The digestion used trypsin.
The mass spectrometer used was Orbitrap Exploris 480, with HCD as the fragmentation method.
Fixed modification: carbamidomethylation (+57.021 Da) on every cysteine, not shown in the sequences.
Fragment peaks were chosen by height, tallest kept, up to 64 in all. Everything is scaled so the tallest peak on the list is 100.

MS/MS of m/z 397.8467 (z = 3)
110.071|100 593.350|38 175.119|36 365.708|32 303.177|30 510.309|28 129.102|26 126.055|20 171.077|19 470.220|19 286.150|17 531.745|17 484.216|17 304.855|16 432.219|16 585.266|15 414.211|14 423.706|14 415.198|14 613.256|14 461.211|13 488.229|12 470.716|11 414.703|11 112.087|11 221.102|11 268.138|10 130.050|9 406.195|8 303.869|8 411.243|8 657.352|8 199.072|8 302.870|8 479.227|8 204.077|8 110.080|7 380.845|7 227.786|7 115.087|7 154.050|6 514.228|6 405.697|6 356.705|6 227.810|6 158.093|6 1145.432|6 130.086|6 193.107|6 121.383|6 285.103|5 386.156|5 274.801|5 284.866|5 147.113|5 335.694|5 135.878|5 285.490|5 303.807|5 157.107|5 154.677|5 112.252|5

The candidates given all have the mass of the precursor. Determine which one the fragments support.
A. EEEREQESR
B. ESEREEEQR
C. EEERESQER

Chosen: B (ESEREEEQR). Matched b and y ions per candidate: 2 for A, 6 for B and 3 for C.

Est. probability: 0.99
Ion assignments: 112.087 is Imm-R-NH3, 157.107 is y1-H2O, 158.093 is y1-NH3, 175.119 is y1, 199.072 is b2-H2O, 286.150 is y2-NH3, 303.177 is y2, 414.211 is y3-H2O, 414.703 is y6-H2O^2, 423.706 is y6^2, 432.219 is y3, 479.227 is y7-H2O^2, 484.216 is b4-H2O, 488.229 is y7^2, 531.745 is y8^2, 613.256 is b5-H2O